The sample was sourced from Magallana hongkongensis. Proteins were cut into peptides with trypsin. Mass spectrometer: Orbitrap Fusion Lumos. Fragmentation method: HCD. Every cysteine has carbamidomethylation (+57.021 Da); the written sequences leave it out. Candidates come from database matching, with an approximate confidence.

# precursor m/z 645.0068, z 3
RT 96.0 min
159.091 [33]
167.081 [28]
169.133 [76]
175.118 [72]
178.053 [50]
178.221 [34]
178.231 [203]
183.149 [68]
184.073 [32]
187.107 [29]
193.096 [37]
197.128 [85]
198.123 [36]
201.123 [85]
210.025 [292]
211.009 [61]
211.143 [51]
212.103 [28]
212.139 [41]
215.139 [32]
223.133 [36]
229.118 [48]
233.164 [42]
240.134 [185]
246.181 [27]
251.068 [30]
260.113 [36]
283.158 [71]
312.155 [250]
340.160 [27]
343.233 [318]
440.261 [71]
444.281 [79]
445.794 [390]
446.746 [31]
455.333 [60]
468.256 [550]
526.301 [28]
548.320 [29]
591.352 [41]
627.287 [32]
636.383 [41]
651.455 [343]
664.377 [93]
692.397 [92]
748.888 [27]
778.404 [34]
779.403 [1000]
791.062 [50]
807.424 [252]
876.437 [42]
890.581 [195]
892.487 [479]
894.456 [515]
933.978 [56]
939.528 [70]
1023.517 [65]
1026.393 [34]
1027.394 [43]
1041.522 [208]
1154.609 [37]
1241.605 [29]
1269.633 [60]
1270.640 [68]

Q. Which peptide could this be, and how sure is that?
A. RDPVPVDLFSDTFTPVK [firm, 99%]

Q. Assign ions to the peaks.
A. 246.181 = y2 | 343.233 = y3 | 444.281 = y4 | 591.352 = y5 | 692.397 = y6 | 807.424 = y7 | 894.456 = y8 | 1041.522 = y9 | 1154.609 = y10 | 1269.633 = y11 | 468.256 = b4 | 283.158 = b5++ | 664.377 = b6 | 779.403 = b7 | 892.487 = b8 | 446.746 = b8++ | 1241.605 = b11 | 876.437 = y8-H2O | 1023.517 = y9-H2O | 440.261 = a4 | 636.383 = a6 | 169.133 = int(PV-CO) | 197.128 = int(PV) | 201.123 = int(DL-CO) | 229.118 = int(DL) | 312.155 = int(DPV) | 1270.640 = y11 isotope

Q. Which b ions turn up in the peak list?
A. b4, b5, b6, b7, b8 and b11.

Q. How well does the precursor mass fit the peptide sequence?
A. With a calculated m/z of 645.0070, the error comes to -0.4 ppm.